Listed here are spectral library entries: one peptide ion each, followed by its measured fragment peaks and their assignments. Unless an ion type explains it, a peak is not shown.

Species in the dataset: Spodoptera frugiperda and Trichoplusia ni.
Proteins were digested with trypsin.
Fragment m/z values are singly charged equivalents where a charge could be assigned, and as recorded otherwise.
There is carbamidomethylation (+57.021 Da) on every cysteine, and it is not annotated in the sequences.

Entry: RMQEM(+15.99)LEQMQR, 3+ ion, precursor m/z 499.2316
175.119 / 14% [y1]; 215.139 / 3% [int LE-CO]; 243.132 / 3% [int LE];
273.129 / 10% [b4^2]; 277.086 / 4% [int EM(+15.99)]; 286.151 / 4% [y2-NH3];
288.149 / 19% [b2]; 303.180 / 10% [y2]; 388.212 / 4% [a3];
416.207 / 33% [b3]; 434.219 / 28% [y3]; 517.259 / 10% [a4];
545.250 / 86% [b4]; 562.277 / 95% [y4]; 628.287 / 10% [b5-CH4SO];
673.309 / 21% [y5-H2O]; 674.297 / 11% [y5-NH3]; 691.322 / 46% [y5];
692.286 / 100% [b5]; 804.402 / 28% [y6]; 870.417 / 18% [b7-CH4SO];
934.423 / 5% [b7]; 1062.472 / 6% [b8]
Posterior probability: 0.99

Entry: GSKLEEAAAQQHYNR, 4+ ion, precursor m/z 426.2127
136.076 / 46% [immonium Y]; 143.082 / 10% [int AA]; 175.119 / 17% [y1];
200.103 / 16% [int AQ]; 289.163 / 16% [y2]; 350.664 / 13% [y5-NH3^2];
368.232 / 12% [b4-H2O]; 452.227 / 54% [y3]; 458.720 / 60% [y7^2];
485.725 / 11% [y8-NH3^2]; 494.242 / 60% [y8^2]; 515.280 / 14% [b5];
529.760 / 11% [y9^2]; 585.272 / 10% [y10-H2O^2]; 589.284 / 100% [y4];
626.320 / 14% [b6-H2O]; 644.321 / 11% [b6]; 700.310 / 11% [y5-NH3];
717.342 / 91% [y5]; 828.377 / 48% [y6-NH3]; 845.407 / 12% [y6];
916.446 / 13% [y7]
Posterior probability: 0.99

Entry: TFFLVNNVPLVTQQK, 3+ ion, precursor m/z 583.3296
120.081 / 1% [immonium F]; 147.113 / 1% [y1]; 183.149 / 6% [int PL-CO];
211.144 / 7% [int PL]; 221.128 / 16% [a2]; 229.094 / 6% [int NN];
233.165 / 3% [int FL-CO]; 249.123 / 11% [b2]; 261.160 / 2% [int FL];
328.162 / 2% [int VNN]; 386.203 / 2% [y3-NH3]; 396.194 / 8% [b3];
504.280 / 8% [y4]; 509.278 / 7% [b4]; 539.321 / 5% [int PLVTQ];
603.347 / 11% [y5]; 608.345 / 5% [b5]; 716.429 / 5% [y6];
796.466 / 3% [y7-NH3]; 813.483 / 100% [y7]; 819.400 / 7% [b7-NH3];
836.435 / 10% [b7]
Posterior probability: 0.99

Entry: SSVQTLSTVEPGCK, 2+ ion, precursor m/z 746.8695
175.071 / 3% [b2]; 187.144 / 40% [int TL-CO]; 212.103 / 5% [int QT-H2O];
215.140 / 11% [int TL]; 228.135 / 10% [int VQ]; 230.114 / 2% [int QT];
256.129 / 15% [b3-H2O]; 274.141 / 2% [b3]; 307.142 / 5% [y2];
330.165 / 3% [int TVE]; 364.162 / 3% [y3]; 443.208 / 4% [y4-H2O];
461.218 / 100% [y4]; 485.236 / 3% [b5-H2O]; 572.251 / 9% [y5-H2O];
590.265 / 10% [y5]; 598.320 / 5% [b6-H2O]; 689.328 / 11% [y6];
790.380 / 7% [y7]; 877.410 / 49% [y8]; 990.493 / 19% [y9];
1091.546 / 29% [y10]; 1202.594 / 3% [y11-NH3]; 1219.595 / 5% [y11]
Posterior probability: 0.99